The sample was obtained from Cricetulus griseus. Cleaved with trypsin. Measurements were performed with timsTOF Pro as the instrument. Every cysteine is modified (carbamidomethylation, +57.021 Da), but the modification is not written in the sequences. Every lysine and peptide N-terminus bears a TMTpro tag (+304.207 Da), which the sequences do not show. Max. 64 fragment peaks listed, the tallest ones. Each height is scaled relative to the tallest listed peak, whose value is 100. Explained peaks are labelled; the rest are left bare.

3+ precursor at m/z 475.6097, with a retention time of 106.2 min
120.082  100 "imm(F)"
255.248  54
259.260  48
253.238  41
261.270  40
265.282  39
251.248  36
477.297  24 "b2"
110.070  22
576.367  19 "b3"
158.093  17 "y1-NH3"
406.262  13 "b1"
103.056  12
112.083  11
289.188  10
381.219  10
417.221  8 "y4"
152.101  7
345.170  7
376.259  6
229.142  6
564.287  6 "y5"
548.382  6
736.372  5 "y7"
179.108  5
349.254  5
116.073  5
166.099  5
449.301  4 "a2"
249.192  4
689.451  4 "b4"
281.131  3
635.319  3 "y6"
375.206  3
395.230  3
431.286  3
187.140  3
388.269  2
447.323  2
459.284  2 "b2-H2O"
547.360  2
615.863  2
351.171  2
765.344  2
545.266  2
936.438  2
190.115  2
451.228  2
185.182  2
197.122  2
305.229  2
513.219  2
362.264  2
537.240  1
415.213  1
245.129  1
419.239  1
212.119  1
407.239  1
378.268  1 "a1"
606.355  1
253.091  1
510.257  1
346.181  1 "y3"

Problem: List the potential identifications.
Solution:
* TAVLTAFANGR: confident

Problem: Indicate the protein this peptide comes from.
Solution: Actin-like protein 6B (H671_4g12065, A0A061IAH2), residues 151 to 161; the same sequence is also encoded elsewhere (other genes: 3).

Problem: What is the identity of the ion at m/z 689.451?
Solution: Ion b4 is the peak at m/z 689.451: the first 4 residues (TAVL), charge 1+.

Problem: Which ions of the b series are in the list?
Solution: b1, b2, b3 and b4.

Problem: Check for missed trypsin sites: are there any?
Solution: Count: 0.